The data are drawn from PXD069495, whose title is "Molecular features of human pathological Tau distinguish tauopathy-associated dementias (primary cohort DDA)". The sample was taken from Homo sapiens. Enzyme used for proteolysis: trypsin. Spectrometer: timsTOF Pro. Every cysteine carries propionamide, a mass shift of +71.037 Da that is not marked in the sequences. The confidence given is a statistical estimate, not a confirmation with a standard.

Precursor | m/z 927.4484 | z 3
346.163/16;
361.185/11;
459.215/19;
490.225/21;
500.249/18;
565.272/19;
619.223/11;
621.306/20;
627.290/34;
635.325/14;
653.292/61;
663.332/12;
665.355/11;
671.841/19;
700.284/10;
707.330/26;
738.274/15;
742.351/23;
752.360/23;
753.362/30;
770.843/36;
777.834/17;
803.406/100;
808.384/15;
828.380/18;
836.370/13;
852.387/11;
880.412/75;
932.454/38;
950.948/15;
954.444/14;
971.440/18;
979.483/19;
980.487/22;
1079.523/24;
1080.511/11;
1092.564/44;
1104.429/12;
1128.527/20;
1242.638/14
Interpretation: AYHEQLSVAEITNACFEPANQM[Oxidation]VK
Estimated confidence: 0.35
Alternative assignments: -
Neutral mass: 2779.323 Da
Marked peaks:
500.25: b9²⁺
621.31: b11²⁺
627.29: y10²⁺
635.33: y5
663.33: b12-NH3²⁺
671.84: b12²⁺
742.35: b6
803.41: y7
932.45: y8
1079.52: y9
1128.53: b10